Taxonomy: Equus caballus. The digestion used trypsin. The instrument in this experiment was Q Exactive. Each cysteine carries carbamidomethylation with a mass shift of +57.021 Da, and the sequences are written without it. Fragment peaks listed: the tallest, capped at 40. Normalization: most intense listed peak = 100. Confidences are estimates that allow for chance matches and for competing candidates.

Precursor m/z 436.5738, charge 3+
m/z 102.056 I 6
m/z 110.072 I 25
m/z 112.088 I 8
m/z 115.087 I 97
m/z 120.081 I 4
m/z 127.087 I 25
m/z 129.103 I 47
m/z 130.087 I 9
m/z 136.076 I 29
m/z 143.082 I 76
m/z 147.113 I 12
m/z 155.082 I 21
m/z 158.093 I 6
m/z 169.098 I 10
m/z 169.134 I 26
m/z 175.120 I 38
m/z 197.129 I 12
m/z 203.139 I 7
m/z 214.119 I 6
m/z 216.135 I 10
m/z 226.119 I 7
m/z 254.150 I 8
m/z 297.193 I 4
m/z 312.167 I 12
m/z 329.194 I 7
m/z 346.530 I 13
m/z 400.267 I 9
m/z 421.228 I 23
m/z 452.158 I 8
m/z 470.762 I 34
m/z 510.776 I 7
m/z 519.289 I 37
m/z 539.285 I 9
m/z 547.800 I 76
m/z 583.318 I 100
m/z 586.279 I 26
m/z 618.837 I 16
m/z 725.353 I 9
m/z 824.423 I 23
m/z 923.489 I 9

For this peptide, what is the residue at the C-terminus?
Residue: arginine (R).

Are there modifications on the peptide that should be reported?
Negative.

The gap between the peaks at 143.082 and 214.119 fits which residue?
The separation is 71.037, consistent with alanine (A) at residue mass 71.037.

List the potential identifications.
AAAGPVVRPCPGR (0.99)

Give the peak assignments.
imm R-NH3 (112.088), a2 (115.087), GP-CO internal (127.087), b2 (143.082), GP internal (155.082), y1-NH3 (158.093), PV-CO internal (169.134), y1 (175.120), PV internal (197.129), b3 (214.119), AGP internal (226.119), GPV internal (254.150), y3-NH3 (312.167), y3 (329.194), y7²⁺ (421.228), y8²⁺ (470.762), y9-NH3²⁺ (510.776), y9²⁺ (519.289), y10-NH3²⁺ (539.285), y10²⁺ (547.800), y11²⁺ (583.318), y5 (586.279), y12²⁺ (618.837), y6-NH3 (725.353), y7-NH3 (824.423), y8-NH3 (923.489)

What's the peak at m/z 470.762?
m/z 470.762 is identified as y8²⁺, representing the last 8 residues (VVRPCPGR), charge 2+.